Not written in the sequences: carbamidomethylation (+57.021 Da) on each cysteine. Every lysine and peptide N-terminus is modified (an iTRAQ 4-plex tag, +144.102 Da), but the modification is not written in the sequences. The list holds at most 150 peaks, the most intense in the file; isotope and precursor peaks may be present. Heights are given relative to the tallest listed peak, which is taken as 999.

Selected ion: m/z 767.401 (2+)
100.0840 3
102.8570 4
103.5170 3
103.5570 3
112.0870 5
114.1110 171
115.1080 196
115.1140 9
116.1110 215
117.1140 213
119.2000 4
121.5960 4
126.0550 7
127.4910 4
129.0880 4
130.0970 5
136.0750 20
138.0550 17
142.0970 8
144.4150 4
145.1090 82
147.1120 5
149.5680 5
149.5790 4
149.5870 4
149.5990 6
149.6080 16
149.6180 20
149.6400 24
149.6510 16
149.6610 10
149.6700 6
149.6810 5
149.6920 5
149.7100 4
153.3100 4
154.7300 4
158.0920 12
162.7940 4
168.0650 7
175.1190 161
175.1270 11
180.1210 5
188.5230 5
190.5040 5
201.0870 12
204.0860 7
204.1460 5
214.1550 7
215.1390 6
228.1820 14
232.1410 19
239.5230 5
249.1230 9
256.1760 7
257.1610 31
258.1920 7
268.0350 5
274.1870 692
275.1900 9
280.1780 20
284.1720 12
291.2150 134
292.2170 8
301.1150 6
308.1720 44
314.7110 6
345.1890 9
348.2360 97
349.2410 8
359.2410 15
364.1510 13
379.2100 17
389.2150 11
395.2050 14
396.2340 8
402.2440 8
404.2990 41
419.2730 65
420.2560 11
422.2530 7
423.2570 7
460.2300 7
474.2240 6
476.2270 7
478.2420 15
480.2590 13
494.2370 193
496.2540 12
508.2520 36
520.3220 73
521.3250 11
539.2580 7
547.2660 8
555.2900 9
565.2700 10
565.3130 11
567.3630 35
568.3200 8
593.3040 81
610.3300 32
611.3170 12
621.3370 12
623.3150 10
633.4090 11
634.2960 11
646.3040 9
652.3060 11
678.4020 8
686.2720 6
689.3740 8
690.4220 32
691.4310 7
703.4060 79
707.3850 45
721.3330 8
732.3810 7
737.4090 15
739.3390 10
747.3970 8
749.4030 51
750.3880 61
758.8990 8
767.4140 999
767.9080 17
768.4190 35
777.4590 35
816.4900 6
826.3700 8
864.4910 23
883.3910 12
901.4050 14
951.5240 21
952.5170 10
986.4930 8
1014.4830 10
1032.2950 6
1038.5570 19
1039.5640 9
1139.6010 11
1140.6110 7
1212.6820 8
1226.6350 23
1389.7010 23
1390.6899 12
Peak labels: y1-NH3 (274.1870), tag reporter (116.1110), tag reporter (117.1140), tag reporter (115.1080), tag reporter (114.1110), y1 (291.2150), y2 (348.2360), cleaved tag (145.1090), y4 (520.3220), y3 (419.2730), b1 (308.1720), y7 (777.4590), y6 (690.4220), y12 (1226.6350), y8 (864.4910), y9 (951.5240), a1 (280.1780), immonium Y (136.0750), y10 (1038.5570), b3-H2O (478.2420), b2 (395.2050), b8 (901.4050), b3 (496.2540), b8-H2O (883.3910), y4 isotope (521.3250), b5-H2O (652.3060), y5 (633.4090), y11 (1139.6010), b9 (1014.4830), b4-H2O (565.2700), b6-H2O (739.3390), y1-NH3 isotope (275.1900), tag reporter (115.1140), y10 isotope (1039.5640), a9 (986.4930), b7-H2O (826.3700), y1 isotope (292.2170), y3-NH3 (402.2440), y2 isotope (349.2410), y11 isotope (1140.6110), y6 isotope (691.4310), int(LT) (215.1390)
Proposed peptides: {"YSTSSSSGLTAGK": "99%"}
Modified residues: only the fixed ones | Explained intensity: 48% | Backbone bonds with an ion: 12 of 12 | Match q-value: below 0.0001 | Species: Mus musculus | Observed mass: 1532.787 Da

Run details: Sample organism: Mus musculus. The sample: material: sperm; itraq mix: Cmtm4 knockout and wild type. Proteolytic enzyme: trypsin. The mass spectrometer was Q Exactive.